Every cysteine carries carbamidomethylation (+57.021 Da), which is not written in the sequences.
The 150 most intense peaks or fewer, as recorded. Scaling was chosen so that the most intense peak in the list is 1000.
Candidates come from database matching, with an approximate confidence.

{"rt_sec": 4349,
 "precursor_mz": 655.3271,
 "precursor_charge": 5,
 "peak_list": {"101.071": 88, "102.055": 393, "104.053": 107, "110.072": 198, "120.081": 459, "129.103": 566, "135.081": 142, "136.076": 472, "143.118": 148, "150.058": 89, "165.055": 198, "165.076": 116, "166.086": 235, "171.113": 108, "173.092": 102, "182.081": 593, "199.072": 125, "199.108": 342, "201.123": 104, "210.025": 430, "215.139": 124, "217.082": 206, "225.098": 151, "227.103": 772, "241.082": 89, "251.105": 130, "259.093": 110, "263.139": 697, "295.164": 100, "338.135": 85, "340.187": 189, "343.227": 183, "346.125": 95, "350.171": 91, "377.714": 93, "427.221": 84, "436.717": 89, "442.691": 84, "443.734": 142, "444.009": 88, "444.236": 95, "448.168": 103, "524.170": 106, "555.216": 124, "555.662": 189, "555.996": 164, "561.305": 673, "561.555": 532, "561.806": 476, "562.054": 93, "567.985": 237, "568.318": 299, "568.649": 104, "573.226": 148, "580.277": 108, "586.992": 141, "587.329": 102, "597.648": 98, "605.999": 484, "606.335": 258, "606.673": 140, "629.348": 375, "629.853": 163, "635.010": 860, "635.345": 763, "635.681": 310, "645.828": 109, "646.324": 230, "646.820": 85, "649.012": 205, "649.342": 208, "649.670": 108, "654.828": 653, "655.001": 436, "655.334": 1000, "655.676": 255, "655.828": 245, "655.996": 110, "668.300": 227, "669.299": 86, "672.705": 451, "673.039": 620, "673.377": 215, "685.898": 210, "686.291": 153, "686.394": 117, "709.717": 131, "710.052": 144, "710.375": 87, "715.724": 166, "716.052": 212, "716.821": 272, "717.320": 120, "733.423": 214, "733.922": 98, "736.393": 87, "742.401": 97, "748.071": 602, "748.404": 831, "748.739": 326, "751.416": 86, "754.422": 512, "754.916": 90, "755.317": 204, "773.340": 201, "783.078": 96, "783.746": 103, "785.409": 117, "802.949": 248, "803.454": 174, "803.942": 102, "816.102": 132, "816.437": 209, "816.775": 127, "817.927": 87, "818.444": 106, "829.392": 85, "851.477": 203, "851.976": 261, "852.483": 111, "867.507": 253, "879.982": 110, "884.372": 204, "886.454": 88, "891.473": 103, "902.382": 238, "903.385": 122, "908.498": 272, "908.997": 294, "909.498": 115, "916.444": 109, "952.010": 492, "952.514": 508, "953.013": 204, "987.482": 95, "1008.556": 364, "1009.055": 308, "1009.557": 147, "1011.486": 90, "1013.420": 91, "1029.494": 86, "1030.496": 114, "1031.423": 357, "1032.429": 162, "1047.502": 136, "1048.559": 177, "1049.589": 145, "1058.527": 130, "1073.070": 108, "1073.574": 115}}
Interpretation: SHSSSSLSEEPELSGGPPHITSSAPELRQRL (99%)
Modified residues: none
Precursor error: -2.4 ppm
Matched intensity: 49%
Cleavages seen: 16 of 30
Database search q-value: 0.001
Measured neutral mass: 3271.599 Da
Residues the ladder does not order: S1-H2, L7-S8, T21-E26, L27-L31
Assignments:
ion	m/z
prec^5	655.334
y18+++	635.010
y21+++ iso1	748.404
y18+++ iso1	635.345
y19+++ iso1	673.039
y21+++	748.071
y13++	754.422
y18++ iso1	952.514
y18++	952.010
y17+++	605.999
y19+++	672.705
immonium E	102.055
y11++	629.348
y19++	1008.556
b10	1031.423
y21+++ iso2	748.739
y18+++ iso2	635.681
y19++ iso1	1009.055
y15+++ iso1	568.318
y17++ iso1	908.997
y17++	908.498
y15++ iso1	851.976
y17+++ iso1	606.335
y14++	802.949
b9	902.382
y15+++	567.985
b7-H2O	668.300
y19+++ iso2	673.377
y12++	685.898
y18++ iso2	953.013
b9-H2O	884.372
y15++	851.477
b8	773.340
immonium H	110.072
internal-PEL	340.187
y5++	343.227
y14++ iso1	803.454
y20+++	715.724
y11++ iso1	629.853
b10 iso1	1032.429
b2	225.098
b6	573.226
y19++ iso2	1009.557
y16+++	586.992
y17+++ iso2	606.673
b6-H2O	555.216
b9 iso1	903.385
y12++ iso1	686.394
y17++ iso2	909.498
y20++ iso1	1073.574
y15++ iso2	852.483
y16++	879.982
y20++	1073.070
y15+++ iso2	568.649
y16+++ iso1	587.329
internal-SEE	346.125
b10-H2O	1013.420
immonium Q	101.071
b7-H2O iso1	669.299
internal-PELS	427.221
b9-H2O++	442.691

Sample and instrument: Organism(s): Homo sapiens. Recorded for this sample: material: prefrontal cortex, sarkosyl-insoluble filament extract; clinical group: FTLD-TDP type C; extract: sarkosyl-insoluble, chymotrypsin digest; fraction: 3. Cleaved with chymotrypsin. These are HCD spectra acquired on Q Exactive Plus.